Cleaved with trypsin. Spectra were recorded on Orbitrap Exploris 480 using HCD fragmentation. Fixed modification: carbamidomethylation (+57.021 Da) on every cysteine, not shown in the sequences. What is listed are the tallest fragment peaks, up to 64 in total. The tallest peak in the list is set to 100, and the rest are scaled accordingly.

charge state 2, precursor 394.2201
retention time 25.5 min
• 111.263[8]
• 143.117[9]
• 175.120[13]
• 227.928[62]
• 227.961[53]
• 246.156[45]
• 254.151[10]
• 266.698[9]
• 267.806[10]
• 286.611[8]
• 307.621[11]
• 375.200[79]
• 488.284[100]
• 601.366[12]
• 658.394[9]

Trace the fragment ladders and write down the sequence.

The precursor's neutral mass is 786.426 Da, given m/z 394.2201 and charge 2+.

Stepping through the y ions from the C-terminus, beginning from water plus a proton (19.018):
y1 175.120: +156.102 = R
y2 246.156: +71.036 = A
y3 375.200: +129.044 = E
y4 488.284: +113.084 = L/I
y5 601.366: +113.082 = L/I
y6 658.394: +57.028 = G
Remaining mass between the last y ion and MH+: 129.04 = E

EGILEAR is the matched peptide, and its calculated mass is 786.424 Da. These steps cannot tell L from I.

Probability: 99%
Assignments: y1 at 175.120 | y2 at 246.156 | y3 at 375.200 | y4 at 488.284 | y5 at 601.366 | y6 at 658.394